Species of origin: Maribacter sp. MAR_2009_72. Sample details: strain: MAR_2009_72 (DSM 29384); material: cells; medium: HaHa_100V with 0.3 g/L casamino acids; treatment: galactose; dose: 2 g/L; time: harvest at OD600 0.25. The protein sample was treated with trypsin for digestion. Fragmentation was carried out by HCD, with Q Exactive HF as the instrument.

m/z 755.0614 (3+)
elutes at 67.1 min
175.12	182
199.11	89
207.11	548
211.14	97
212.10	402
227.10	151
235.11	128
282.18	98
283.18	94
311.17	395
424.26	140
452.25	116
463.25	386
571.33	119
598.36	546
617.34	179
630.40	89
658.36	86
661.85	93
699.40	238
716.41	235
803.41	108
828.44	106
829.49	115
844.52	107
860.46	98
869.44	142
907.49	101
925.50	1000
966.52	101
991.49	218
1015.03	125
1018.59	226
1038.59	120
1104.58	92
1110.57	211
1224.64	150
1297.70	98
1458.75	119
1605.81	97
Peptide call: AYPNVLFSFGELPETPPEKK
Match confidence: near certain, 99%
PTMs: none | Monoisotopic mass: 2262.1572 Da | Precursor error: +2.3 ppm | Share of listed intensity explained: 71% | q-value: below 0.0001 | Order not fixed by the main ion series: A1-Y2, N4-L6, S8-F9, G10-E11, P16-K20
Fragment matches:
int. TP: 199.11
a2: 207.11
int. LP: 211.14
int. PN: 212.10
int. PE: 227.10
b2: 235.11
int. PNV: 311.17
int. PNVL: 424.26
int. PPEK: 452.25
y8^2: 463.25
int. PNVLF: 571.33
y5: 598.36
b6: 658.36
y6: 699.40
y14^2: 803.41
y7: 828.44
y8-18: 907.49
y8: 925.50
y17^2: 966.52
y18^2: 1015.03
y9: 1038.59
y11: 1224.64
y13: 1458.75
y14: 1605.81